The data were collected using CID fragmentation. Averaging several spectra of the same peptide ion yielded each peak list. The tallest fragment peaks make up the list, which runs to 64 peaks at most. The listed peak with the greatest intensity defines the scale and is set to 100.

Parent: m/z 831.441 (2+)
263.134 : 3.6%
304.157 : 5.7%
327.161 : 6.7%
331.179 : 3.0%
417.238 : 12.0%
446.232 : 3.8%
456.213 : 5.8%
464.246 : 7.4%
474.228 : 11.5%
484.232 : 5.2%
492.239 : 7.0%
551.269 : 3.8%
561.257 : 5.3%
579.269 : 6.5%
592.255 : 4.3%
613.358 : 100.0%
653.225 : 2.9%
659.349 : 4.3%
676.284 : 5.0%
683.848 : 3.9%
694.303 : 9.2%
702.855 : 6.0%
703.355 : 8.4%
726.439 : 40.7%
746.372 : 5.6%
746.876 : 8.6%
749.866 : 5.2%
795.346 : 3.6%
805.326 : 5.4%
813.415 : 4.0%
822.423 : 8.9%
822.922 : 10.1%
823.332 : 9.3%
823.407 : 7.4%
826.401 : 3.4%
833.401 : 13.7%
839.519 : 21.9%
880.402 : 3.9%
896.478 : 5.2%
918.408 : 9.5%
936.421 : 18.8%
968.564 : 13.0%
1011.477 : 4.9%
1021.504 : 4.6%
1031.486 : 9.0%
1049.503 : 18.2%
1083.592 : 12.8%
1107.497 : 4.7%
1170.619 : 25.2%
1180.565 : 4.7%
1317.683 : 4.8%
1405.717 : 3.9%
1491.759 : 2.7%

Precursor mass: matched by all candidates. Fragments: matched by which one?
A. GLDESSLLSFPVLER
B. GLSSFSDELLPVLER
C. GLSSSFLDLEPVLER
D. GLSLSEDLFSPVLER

B, namely GLSSFSDELLPVLER.

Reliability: very high
Explained peaks: 613.36 -> y5, 726.44 -> y6, 1170.62 -> y10, 839.52 -> y7, 936.42 -> b9, 1049.50 -> b10, 968.56 -> y8, 1083.59 -> y9, 417.24 -> y3, 474.23 -> b5-H2O, 822.92 -> parent-NH3++, 918.41 -> b9-H2O, 823.33 -> b8, 694.30 -> b7, 1031.49 -> b10-H2O, 822.42 -> parent-H2O++, 746.88 -> y13++ M+1, 703.36 -> y12++ M+1, 464.25 -> a5, 492.24 -> b5, 327.16 -> b4-H2O, 579.27 -> b6, 702.86 -> y12++, 304.16 -> y2, 746.37 -> y13++, 805.33 -> b8-H2O, 561.26 -> b6-H2O, 676.28 -> b7-H2O, 1317.68 -> y11, 1021.50 -> a10, 659.35 -> y11++, 551.27 -> a6, 795.35 -> a8, 1491.76 -> y13